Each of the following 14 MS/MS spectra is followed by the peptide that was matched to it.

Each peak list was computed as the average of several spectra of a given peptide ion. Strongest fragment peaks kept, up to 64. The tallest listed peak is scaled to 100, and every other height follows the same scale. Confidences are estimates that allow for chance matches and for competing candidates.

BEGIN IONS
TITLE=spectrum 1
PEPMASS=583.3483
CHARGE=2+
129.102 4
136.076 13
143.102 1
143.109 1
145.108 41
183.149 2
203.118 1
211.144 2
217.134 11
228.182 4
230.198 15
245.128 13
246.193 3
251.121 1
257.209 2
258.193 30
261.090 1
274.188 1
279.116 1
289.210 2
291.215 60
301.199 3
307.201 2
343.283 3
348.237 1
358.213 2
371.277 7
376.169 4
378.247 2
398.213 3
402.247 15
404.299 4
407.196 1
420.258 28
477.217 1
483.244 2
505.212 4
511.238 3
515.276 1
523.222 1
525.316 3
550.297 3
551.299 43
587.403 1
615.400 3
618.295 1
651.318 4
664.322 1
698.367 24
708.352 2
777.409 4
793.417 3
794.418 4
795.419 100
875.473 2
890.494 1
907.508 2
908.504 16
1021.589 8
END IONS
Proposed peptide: [iTRAQ4plex]-LLPFMEK[iTRAQ4plex] - near certain
Marked peaks: 145.108 = intact tag, 183.149 = LP-CO internal, 211.144 = LP internal, 217.134 = PF-CO internal, 230.198 = a1, 245.128 = PF internal, 251.121 = FM-CO internal, 258.193 = b1, 261.090 = ME internal, 274.188 = y1-NH3, 279.116 = FM internal, 291.215 = y1, 343.283 = a2, 358.213 = LPF internal, 371.277 = b2, 376.169 = PFM internal, 398.213 = y5(2+), 402.247 = y2-H2O, 420.258 = y2, 505.212 = PFME internal, 551.299 = y3, 587.403 = a4, 615.400 = b4, 698.367 = y4, 777.409 = y5-H2O, 795.419 = y5, 890.494 = y6-H2O, 908.504 = y6

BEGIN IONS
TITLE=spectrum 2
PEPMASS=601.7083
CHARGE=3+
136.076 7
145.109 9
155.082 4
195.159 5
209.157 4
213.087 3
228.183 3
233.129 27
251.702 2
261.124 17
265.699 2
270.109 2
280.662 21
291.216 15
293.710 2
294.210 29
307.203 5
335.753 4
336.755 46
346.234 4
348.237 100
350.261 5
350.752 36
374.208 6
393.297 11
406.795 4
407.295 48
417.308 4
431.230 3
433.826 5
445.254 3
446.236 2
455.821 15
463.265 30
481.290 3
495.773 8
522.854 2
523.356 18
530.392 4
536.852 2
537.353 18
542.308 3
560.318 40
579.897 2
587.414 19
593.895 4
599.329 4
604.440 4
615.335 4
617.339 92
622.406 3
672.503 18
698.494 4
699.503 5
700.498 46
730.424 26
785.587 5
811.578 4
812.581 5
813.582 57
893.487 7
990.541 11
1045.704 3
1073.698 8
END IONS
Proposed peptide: [iTRAQ4plex]-K[iTRAQ4plex]LGILPYLGPDGK[iTRAQ4plex] - near certain
Marked peaks: 136.076 = immonium Y, 145.109 = intact tag, 155.082 = GP internal, 209.157 = b1(2+), 213.087 = PD internal, 233.129 = PY-CO internal, 261.124 = PY internal, 265.699 = b2(2+), 270.109 = GPD internal, 280.662 = y4(2+), 291.216 = y1, 294.210 = b3(2+), 348.237 = y2, 350.752 = b4(2+), 374.208 = LPY internal, 407.295 = b5(2+), 417.308 = b1, 431.230 = PYLG internal, 445.254 = y3-H2O, 446.236 = y3-NH3, 455.821 = b6(2+), 463.265 = y3, 495.773 = y8(2+), 530.392 = b2, 537.353 = b7(2+), 542.308 = y4-H2O, 560.318 = y4, 587.414 = b3, 593.895 = b8(2+), 599.329 = y5-H2O, 617.339 = y5, 622.406 = b9(2+), 672.503 = a4, 700.498 = b4, 730.424 = y6, 785.587 = a5, 813.582 = b5, 893.487 = y7, 990.541 = y8, 1045.704 = a7, 1073.698 = b7

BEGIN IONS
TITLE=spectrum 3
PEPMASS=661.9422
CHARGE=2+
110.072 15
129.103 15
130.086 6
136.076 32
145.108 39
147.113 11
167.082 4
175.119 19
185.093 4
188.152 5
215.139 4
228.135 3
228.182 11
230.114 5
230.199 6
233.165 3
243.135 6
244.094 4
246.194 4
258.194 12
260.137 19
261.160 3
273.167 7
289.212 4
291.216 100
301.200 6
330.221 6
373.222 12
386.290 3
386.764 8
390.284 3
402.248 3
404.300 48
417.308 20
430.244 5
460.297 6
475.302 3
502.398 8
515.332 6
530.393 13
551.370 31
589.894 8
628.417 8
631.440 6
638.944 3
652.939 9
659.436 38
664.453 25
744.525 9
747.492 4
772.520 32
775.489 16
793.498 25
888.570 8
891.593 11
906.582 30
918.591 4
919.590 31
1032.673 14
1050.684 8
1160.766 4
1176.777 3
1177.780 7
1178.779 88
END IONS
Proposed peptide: [iTRAQ4plex]-K[iTRAQ4plex]IELFLK[iTRAQ4plex] - near certain
From protein: Merozoite surface protein 1 (MSP1, Q8I0U8)
Marked peaks: 145.108 = intact tag, 215.139 = IE-CO internal, 233.165 = LF-CO internal, 243.135 = IE internal, 261.160 = LF internal, 291.216 = y1, 386.290 = y2-H2O, 386.764 = b4(2+), 404.300 = y2, 417.308 = b1, 460.297 = b5(2+), 502.398 = a2, 530.393 = b2, 551.370 = y3, 631.440 = a3, 652.939 = precursor-H2O(2+), 659.436 = b3, 664.453 = y4, 744.525 = a4, 772.520 = b4, 775.489 = y5-H2O, 793.498 = y5, 888.570 = y6-H2O, 891.593 = a5, 906.582 = y6, 919.590 = b5, 1032.673 = b6

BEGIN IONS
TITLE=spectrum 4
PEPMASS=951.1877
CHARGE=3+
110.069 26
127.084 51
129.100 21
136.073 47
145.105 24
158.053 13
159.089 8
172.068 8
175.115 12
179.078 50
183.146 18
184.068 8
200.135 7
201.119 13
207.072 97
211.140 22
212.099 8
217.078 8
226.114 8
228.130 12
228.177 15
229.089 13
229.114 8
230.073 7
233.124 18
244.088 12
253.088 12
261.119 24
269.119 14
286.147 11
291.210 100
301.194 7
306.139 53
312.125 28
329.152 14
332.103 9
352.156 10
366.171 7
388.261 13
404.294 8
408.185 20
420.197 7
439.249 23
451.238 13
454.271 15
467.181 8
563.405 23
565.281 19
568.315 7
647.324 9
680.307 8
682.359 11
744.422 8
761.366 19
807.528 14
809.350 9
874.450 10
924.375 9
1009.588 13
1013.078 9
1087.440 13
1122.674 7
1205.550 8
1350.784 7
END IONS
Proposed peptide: [iTRAQ4plex]-K[iTRAQ4plex]GS[Phospho]GEPLIDVHDLISDMIK[iTRAQ4plex]K[iTRAQ4plex] - very likely
Marked peaks: 110.069 = immonium H, 145.105 = intact tag, 291.210 = y1, 563.405 = y2, 744.422 = y10(2+), 807.528 = y4, 1009.588 = y6, 1013.078 = y15(2+), 1122.674 = y7, 1350.784 = y9

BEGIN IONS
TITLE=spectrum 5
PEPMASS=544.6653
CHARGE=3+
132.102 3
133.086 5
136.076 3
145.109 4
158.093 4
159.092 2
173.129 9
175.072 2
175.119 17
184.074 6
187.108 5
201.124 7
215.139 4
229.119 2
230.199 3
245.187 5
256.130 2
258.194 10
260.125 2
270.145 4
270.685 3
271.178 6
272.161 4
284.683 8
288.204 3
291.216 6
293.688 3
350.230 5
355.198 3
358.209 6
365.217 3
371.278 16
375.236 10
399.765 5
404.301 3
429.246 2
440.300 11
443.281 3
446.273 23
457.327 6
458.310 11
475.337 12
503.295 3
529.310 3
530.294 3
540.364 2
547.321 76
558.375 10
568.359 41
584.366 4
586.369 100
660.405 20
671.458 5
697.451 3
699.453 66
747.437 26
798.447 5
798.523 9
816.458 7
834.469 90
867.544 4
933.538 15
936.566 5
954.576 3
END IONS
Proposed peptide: [iTRAQ4plex]-LISQIVSSITASLR - near certain
Marked peaks: 145.109 = intact tag, 158.093 = y1-NH3, 173.129 = IS-CO internal, 175.072 = SS internal, 175.119 = y1, 187.108 = VS internal, 201.124 = IS internal, 215.139 = IT internal, 230.199 = a1, 258.194 = b1, 260.125 = TAS internal, 271.178 = y2-NH3, 272.161 = ASL internal, 288.204 = y2, 358.209 = y3-NH3, 365.217 = y7-H2O(2+), 371.278 = b2, 375.236 = y3, 429.246 = y4-NH3, 440.300 = b3-H2O, 446.273 = y4, 458.310 = b3, 529.310 = y5-H2O, 530.294 = y5-NH3, 547.321 = y5, 558.375 = a4, 568.359 = b4-H2O, 586.369 = b4, 660.405 = y6, 671.458 = a5, 699.453 = b5, 747.437 = y7, 798.523 = b6, 816.458 = y8-H2O, 834.469 = y8, 867.544 = b7-H2O, 933.538 = y9, 954.576 = b8-H2O

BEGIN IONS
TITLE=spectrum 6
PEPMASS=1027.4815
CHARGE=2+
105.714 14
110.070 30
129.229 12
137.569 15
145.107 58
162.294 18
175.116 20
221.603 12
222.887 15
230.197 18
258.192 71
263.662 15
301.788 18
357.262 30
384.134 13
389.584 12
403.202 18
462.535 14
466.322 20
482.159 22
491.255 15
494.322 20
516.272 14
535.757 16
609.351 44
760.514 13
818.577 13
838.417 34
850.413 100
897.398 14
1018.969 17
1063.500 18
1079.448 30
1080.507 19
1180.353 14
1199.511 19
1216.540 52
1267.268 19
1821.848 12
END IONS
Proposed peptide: [iTRAQ4plex]-IVHDNDHNDGNIYNNR - near certain
Marked peaks: 110.070 = immonium H, 145.107 = intact tag, 175.116 = y1, 230.197 = a1, 258.192 = b1, 357.262 = b2, 403.202 = y3, 466.322 = a3, 482.159 = HDND internal, 494.322 = b3, 609.351 = b4, 838.417 = b6, 850.413 = y7, 1018.969 = precursor-NH3(2+), 1199.511 = y10-NH3, 1216.540 = y10

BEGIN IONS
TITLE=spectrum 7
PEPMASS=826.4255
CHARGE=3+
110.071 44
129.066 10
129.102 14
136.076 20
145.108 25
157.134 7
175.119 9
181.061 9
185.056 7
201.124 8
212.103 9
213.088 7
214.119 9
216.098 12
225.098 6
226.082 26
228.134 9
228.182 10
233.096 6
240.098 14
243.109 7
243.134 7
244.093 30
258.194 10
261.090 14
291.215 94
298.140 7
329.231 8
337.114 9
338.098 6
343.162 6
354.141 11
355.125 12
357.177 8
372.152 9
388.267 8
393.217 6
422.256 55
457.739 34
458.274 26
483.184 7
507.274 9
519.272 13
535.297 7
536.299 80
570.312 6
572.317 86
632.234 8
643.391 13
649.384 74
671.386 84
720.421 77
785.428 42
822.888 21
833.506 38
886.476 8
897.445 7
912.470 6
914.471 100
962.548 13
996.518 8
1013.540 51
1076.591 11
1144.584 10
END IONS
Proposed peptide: [iTRAQ4plex]-LAENVNEVMEQNELALNMK[iTRAQ4plex] - near certain
Marked peaks: 145.108 = intact tag, 214.119 = NV internal, 216.098 = EN-CO internal, 226.082 = EN-H2O internal, 228.134 = LN internal, 233.096 = ME-CO internal, 243.109 = QN internal, 243.134 = EL internal, 244.093 = EN internal, 258.194 = b1, 261.090 = ME internal, 291.215 = y1, 329.231 = b2, 343.162 = ENV internal, 354.141 = EQN-H2O internal, 357.177 = NEL internal, 372.152 = EQN internal, 422.256 = y2, 458.274 = b3, 519.272 = y3-NH3, 536.299 = y3, 572.317 = b4, 643.391 = a5, 649.384 = y4, 671.386 = b5, 720.421 = y5, 785.428 = b6, 833.506 = y6, 886.476 = a7, 897.445 = b7-NH3, 914.471 = b7, 962.548 = y7, 996.518 = b8-NH3, 1013.540 = b8, 1076.591 = y8, 1144.584 = b9

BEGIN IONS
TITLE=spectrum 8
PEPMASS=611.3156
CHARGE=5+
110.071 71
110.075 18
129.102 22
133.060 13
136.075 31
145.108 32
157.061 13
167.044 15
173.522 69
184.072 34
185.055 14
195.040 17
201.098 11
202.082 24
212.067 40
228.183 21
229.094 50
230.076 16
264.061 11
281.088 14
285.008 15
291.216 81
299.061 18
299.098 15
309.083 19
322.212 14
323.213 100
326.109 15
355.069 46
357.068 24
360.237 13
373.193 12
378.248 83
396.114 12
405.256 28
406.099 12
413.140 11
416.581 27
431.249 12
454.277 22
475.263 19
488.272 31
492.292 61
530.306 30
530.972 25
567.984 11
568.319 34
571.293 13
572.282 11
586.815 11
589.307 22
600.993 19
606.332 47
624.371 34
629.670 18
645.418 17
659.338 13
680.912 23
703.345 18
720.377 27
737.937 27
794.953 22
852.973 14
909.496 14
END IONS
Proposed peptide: [iTRAQ4plex]-K[iTRAQ4plex]IDTNDK[iTRAQ4plex]INNNNSNNNSNNNSK[iTRAQ4plex] - near certain
Marked peaks: 145.108 = intact tag, 184.072 = NS-H2O internal, 201.098 = NN-CO internal, 202.082 = NS internal, 229.094 = NN internal, 230.076 = ND internal, 291.216 = y1, 323.213 = b3(2+), 360.237 = y2-H2O, 378.248 = y2, 416.581 = b7(3+), 454.277 = b8(3+), 475.263 = y3-NH3, 488.272 = b6(2+), 492.292 = y3, 530.306 = b10(3+), 568.319 = b11(3+), 589.307 = y4-NH3, 606.332 = y4, 624.371 = b7(2+), 645.418 = b3, 680.912 = b8(2+), 703.345 = y5-NH3, 720.377 = y5, 737.937 = b9(2+), 794.953 = b10(2+)

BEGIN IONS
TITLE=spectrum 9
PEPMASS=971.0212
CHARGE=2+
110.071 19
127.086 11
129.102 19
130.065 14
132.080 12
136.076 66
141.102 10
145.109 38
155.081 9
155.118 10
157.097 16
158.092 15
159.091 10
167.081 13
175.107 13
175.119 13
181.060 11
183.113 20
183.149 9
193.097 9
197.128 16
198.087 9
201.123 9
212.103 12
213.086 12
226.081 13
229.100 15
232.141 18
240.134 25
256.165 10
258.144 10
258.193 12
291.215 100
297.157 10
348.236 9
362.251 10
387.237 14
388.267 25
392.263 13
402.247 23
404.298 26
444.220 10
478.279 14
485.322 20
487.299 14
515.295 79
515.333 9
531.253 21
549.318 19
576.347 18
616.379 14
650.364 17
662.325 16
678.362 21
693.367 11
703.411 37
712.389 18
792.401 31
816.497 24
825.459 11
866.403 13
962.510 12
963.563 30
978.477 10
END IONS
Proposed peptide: [iTRAQ4plex]-IEQYNWFISTLNLR - near certain
Marked peaks: 136.076 = immonium Y, 145.109 = intact tag, 158.092 = y1-NH3, 159.091 = immonium W, 175.119 = y1, 258.193 = b1, 387.237 = b2, 402.247 = y3, 487.299 = a3, 515.295 = b3, 515.333 = y4, 616.379 = y5, 650.364 = a4, 678.362 = b4, 703.411 = y6, 792.401 = b5, 816.497 = y7, 962.510 = precursor-NH3(2+), 963.563 = y8, 978.477 = b6

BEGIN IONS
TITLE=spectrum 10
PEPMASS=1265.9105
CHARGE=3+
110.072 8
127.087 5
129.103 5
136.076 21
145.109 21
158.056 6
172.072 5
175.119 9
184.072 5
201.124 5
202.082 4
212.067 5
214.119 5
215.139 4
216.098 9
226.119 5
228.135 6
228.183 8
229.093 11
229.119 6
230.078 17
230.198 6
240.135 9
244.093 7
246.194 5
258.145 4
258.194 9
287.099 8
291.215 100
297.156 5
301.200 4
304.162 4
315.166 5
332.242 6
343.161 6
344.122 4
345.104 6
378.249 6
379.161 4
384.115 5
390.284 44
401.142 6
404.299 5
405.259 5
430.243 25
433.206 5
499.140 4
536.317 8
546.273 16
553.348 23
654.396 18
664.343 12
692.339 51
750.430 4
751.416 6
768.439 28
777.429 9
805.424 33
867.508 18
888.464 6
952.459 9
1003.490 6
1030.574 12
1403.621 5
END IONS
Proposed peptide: [iTRAQ4plex]-IGDDFIM[Oxidation]DNNGDLVNDGNNDDNDLYVNTYVK[iTRAQ4plex] - very likely
Marked peaks: 136.076 = immonium Y, 145.109 = intact tag, 172.072 = NG internal, 201.124 = DL-CO internal, 202.082 = DN-CO internal, 214.119 = VN internal, 216.098 = NT internal, 229.093 = NN internal, 229.119 = DL internal, 230.078 = DN internal, 230.198 = a1, 258.194 = b1, 287.099 = NGD internal, 291.215 = y1, 297.156 = VNT-H2O internal, 315.166 = VNT internal, 343.161 = NDL internal, 344.122 = DNN internal, 345.104 = NDD internal, 379.161 = NTY internal, 390.284 = y2, 401.142 = DNNG internal, 430.243 = b3, 536.317 = y3-NH3, 553.348 = y3, 654.396 = y4, 664.343 = a5, 692.339 = b5, 750.430 = y5-H2O, 751.416 = y5-NH3, 768.439 = y5, 777.429 = a6, 805.424 = b6, 867.508 = y6, 888.464 = b7-CH4SO, 952.459 = b7, 1003.490 = b8-CH4SO, 1030.574 = y7, 1403.621 = b12-CH4SO

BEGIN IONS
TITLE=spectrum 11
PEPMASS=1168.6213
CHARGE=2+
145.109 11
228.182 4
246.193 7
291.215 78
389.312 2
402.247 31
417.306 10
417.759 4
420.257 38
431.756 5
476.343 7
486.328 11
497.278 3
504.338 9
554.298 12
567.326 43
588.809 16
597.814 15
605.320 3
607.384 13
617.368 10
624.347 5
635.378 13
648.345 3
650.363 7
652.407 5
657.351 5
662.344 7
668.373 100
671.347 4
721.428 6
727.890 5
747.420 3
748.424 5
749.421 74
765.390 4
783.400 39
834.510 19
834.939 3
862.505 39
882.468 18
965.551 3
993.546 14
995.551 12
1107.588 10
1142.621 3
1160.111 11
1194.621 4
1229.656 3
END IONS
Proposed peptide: [iTRAQ4plex]-K[iTRAQ4plex]SMNIMNSFLVDTFEK[iTRAQ4plex] - near certain
Marked peaks: 145.109 = intact tag, 291.215 = y1, 389.312 = a1, 402.247 = y2-H2O, 417.306 = b1, 420.257 = y2, 476.343 = a2, 486.328 = b2-H2O, 504.338 = b2, 567.326 = y3, 588.809 = b8-H2O(2+), 597.814 = b8(2+), 607.384 = a3, 617.368 = b3-H2O, 635.378 = b3, 650.363 = y4-H2O, 662.344 = b9-H2O(2+), 668.373 = y4, 671.347 = b9(2+), 721.428 = a4, 727.890 = b10(2+), 749.421 = b4, 765.390 = y5-H2O, 783.400 = y5, 834.510 = a5, 834.939 = b12(2+), 862.505 = b5, 882.468 = y6, 965.551 = a6, 993.546 = b6, 995.551 = y7, 1107.588 = b7, 1142.621 = y8, 1160.111 = precursor-NH3(2+), 1194.621 = b8, 1229.656 = y9

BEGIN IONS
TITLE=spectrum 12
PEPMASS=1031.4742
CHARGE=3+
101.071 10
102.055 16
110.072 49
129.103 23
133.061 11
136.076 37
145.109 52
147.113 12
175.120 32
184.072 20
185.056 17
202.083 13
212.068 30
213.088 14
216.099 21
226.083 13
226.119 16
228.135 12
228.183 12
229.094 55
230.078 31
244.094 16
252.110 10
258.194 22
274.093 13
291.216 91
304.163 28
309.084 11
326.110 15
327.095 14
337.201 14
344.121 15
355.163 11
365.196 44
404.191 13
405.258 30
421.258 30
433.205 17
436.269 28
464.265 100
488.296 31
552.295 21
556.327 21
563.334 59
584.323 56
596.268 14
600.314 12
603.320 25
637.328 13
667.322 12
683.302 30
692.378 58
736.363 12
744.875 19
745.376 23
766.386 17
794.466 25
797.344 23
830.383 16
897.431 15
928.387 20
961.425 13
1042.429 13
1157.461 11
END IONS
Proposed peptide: [iTRAQ4plex]-IYYPIHNNNTNVNNNSDMYDM[Oxidation]NK[iTRAQ4plex] - near certain
Marked peaks: 110.072 = immonium H, 136.076 = immonium Y, 145.109 = intact tag, 258.194 = b1, 291.216 = y1, 365.196 = IHN internal, 405.258 = y2, 421.258 = b2, 488.296 = y3-CH4SO, 552.295 = y3, 556.327 = a3, 584.323 = b3, 603.320 = y4-CH4SO, 637.328 = b9(2+), 667.322 = y4, 736.363 = b11-NH3(2+), 744.875 = b11(2+), 745.376 = b11(2+) iso1, 766.386 = y5-CH4SO, 794.466 = b5, 830.383 = y5, 897.431 = y6-CH4SO, 961.425 = y6

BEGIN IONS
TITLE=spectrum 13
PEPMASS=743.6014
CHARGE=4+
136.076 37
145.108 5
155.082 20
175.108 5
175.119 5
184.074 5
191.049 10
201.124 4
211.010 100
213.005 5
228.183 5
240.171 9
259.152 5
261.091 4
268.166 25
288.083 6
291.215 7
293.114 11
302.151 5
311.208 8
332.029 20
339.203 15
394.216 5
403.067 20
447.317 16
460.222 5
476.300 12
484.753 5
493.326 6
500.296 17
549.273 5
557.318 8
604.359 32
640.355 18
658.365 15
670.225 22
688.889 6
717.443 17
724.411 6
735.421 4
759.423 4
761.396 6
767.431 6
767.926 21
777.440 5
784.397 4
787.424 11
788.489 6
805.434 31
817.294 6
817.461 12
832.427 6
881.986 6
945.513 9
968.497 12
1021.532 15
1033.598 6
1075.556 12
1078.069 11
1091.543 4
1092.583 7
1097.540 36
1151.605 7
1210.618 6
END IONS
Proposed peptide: [iTRAQ4plex]-LFAQLAGDDMEVS[Phospho]AT[Phospho]ELMNILNK[iTRAQ4plex] - very likely
Marked peaks: 145.108 = intact tag, 291.215 = y1, 476.300 = b3, 604.359 = b4, 717.443 = b5, 1075.556 = b9

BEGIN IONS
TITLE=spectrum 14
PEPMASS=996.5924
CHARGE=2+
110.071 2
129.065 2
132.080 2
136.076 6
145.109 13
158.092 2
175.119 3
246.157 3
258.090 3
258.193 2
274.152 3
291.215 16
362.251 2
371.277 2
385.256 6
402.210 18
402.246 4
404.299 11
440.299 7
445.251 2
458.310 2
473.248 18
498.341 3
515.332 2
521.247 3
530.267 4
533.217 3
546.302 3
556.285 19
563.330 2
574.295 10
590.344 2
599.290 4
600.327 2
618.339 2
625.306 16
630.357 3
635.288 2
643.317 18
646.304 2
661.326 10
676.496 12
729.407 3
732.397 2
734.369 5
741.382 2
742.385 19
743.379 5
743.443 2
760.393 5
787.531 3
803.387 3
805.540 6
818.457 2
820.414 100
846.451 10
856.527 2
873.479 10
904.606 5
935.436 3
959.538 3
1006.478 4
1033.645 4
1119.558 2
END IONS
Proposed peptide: [iTRAQ4plex]-LLSC[Carbamidomethyl]DLIEVEK[iTRAQ4plex]LK[iTRAQ4plex] - near certain
Marked peaks: 145.109 = intact tag, 258.193 = b1, 291.215 = y1, 371.277 = b2, 404.299 = y2, 440.299 = b3-H2O, 458.310 = b3, 590.344 = a4, 600.327 = b4-H2O, 618.339 = b4, 676.496 = y3, 787.531 = y4-H2O, 805.540 = y4, 818.457 = a6, 846.451 = b6, 904.606 = y5, 959.538 = b7, 1033.645 = y6

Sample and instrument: Sample: Plasmodium falciparum. Fragmentation | HCD.